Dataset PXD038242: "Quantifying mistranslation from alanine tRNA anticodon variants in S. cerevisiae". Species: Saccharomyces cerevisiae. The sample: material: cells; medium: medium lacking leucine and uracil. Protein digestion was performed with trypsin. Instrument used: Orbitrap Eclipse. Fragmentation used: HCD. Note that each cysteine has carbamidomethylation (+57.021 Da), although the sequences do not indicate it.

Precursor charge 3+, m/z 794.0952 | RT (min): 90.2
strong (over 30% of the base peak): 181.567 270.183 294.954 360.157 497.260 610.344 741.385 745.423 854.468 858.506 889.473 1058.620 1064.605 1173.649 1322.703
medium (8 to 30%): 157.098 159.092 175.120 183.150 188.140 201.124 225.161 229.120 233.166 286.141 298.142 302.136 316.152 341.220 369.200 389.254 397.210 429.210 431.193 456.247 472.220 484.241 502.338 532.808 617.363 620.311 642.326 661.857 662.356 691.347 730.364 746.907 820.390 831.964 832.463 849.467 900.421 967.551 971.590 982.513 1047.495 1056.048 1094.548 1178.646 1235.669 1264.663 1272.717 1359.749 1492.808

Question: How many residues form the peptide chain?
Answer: The peptide is 20 residues long.

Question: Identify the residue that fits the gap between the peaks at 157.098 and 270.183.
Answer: Peak-to-peak difference 113.085; matches leucine or isoleucine (L/I), residue mass 113.084.

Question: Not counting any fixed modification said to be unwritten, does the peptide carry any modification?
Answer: Yes. What should be reported: acetylation on K7 and acetylation on K8.

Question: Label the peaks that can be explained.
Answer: {"y1 +R": 175.120, "y3 +GH": 369.200, "y4 +Q": 497.260, "y5 +L": 610.344, "y6 +M": 741.385, "y7 +L": 854.468, "y8 +L": 967.551, "y9 +P": 1064.605, "y9++": 532.808, "y10 +N": 1178.646, "y11 +G": 1235.669, "y12 +S": 1322.703, "y12++": 661.857, "y13 +K(+42.01)": 1492.808, "y13++": 746.907, "y14++ +K(+42.01)": 831.964, "y15++ +D": 889.473, "y16++ +W": 982.513, "y17++ +F": 1056.048, "b2 +GV": 157.098, "b3 +L": 270.183, "internal-DK(+42.01)": 286.141, "internal-K(+42.01)K(+42.01)": 341.220, "internal-K(+42.01)SGN": 429.210, "internal-DK(+42.01)K(+42.01)": 456.247, "internal-WDK(+42.01)": 472.220, "internal-WDK(+42.01)K(+42.01)": 642.326, "imm. W": 159.092, "y12++ 13C": 662.356, "y14++ 13C": 832.463}

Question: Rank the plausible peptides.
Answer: GVLFWDK(+42.01)K(+42.01)SGNPLLMLQGHR [0.90]

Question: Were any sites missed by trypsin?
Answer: The peptide contains none.

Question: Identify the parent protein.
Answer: General transcriptional corepressor TUP1 (TUP1, P16649), residues 653 to 672.

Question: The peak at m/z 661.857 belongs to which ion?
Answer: The identity of the m/z 661.857 peak is y12++: the last 12 residues (SGNPLLMLQGHR), charge 2+.

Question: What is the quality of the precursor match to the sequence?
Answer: Error +4.9 ppm vs. calculated m/z 794.0913.